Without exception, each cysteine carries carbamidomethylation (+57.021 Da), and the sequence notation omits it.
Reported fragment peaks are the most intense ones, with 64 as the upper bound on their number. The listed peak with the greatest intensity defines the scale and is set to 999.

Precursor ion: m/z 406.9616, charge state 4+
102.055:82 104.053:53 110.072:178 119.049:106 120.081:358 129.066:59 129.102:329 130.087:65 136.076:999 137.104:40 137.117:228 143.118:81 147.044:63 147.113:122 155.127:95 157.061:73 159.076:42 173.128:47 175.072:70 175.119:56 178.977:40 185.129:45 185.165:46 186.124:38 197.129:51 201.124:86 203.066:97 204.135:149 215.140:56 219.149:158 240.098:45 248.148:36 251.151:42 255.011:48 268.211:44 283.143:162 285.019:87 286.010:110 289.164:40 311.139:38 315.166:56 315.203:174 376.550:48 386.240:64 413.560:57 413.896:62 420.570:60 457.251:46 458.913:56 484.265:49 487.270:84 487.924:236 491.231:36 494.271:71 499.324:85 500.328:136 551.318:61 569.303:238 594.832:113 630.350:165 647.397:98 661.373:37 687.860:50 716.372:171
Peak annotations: {"y1": 147.11, "y2": 204.14, "y8²⁺": 487.27, "y9²⁺": 551.32, "y10²⁺": 594.83, "y11²⁺": 630.35, "y11³⁺": 420.57, "y12²⁺": 687.86, "y12³⁺": 458.91, "y13³⁺": 487.92, "y1-H2O": 129.10, "y1-NH3": 130.09, "y2-H2O": 186.12, "y3-H2O": 315.17, "E immonium": 102.06, "Y immonium": 136.08}
Assignment: YSDASKLREEIEGK (prob. 99%)
Calculated mass: 1623.8104 Da | Precursor mass error: +4.2 ppm | Protein match: Periostin (POSTN, Q15063) | Species: Homo sapiens | Measured neutral mass: 1623.817 Da

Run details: Species of origin: Homo sapiens. Peptides were generated by digestion with trypsin. The technique used to fragment the peptides was HCD.